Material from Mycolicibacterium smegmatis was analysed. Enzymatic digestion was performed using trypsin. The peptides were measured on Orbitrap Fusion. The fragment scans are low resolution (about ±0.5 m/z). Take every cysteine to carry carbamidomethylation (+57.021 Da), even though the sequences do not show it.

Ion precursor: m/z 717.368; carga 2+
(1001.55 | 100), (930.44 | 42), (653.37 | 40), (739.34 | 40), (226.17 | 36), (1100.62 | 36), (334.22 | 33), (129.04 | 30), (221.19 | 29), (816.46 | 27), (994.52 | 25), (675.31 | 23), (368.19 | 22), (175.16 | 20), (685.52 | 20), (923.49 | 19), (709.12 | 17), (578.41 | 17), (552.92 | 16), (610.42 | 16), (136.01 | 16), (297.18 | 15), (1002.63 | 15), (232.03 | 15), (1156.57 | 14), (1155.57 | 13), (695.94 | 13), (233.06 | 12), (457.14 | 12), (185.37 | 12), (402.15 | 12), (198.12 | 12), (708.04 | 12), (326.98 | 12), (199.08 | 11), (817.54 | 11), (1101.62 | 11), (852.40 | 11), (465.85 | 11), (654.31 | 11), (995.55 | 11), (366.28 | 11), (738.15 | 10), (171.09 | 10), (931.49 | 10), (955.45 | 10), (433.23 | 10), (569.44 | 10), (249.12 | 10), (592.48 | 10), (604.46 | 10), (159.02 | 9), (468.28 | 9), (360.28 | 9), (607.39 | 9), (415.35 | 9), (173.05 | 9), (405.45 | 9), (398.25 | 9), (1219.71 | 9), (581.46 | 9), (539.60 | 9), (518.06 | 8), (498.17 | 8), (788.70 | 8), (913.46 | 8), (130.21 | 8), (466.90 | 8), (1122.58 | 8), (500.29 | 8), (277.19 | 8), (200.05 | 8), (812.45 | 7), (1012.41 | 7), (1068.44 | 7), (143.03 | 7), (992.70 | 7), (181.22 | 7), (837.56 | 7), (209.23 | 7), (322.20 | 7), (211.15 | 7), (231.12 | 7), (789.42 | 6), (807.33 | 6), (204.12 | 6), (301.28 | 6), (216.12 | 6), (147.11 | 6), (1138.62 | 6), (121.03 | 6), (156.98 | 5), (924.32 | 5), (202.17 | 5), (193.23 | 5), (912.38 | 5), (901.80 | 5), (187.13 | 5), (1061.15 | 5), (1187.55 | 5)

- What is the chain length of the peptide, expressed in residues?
  Its length is 14 residues.

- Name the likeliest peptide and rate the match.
    YGIVANYGGHGIGR [0.99]

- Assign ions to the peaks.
  175.16 y1+, 232.03 y2+, 402.15 y4+, 653.37 y7+, 816.46 y8+, 930.44 y9+, 465.85 y9++, 1001.55 y10+, 1100.62 y11+, 607.39 y12++, 221.19 b2+, 334.22 b3+, 433.23 b4+, 578.41 y6-H2O+, 913.46 y9-NH3+, 204.12 b2-NH3+, 415.35 b4-H2O+, 193.23 a2+, 654.31 y7+ isotope, 817.54 y8+ isotope, 931.49 y9+ isotope, 1002.63 y10+ isotope, 1101.62 y11+ isotope

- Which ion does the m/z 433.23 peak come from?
  m/z 433.23 = b4+; the first 4 residues (YGIV), charge 1+.

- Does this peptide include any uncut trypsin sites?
  No missed cleavages.

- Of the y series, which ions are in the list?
  y1, y2, y4, y7, y8, y9, y10, y11 and y12.